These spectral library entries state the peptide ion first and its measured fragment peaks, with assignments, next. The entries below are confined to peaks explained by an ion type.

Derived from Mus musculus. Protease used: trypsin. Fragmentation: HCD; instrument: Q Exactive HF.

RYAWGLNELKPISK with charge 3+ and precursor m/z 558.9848
147.113, 33% "y1";
159.092, 11% "imm W";
216.135, 11% "y2-H2O";
234.145, 40% "y2";
298.177, 9% "internal PIS";
357.178, 8% "internal LNE";
391.210, 14% "b3";
426.272, 9% "y4-H2O";
444.282, 89% "y4";
495.743, 7% "b8²⁺";
572.379, 22% "y5";
577.289, 12% "b4";
634.311, 100% "b5";
664.861, 11% "b11²⁺";
685.461, 19% "y6";
719.401, 26% "a6";
747.394, 45% "b6";
814.506, 8% "y7";
861.441, 26% "b7";
928.545, 13% "y8";
990.483, 34% "b8";
1103.566, 16% "b9"
Probability correct: 99%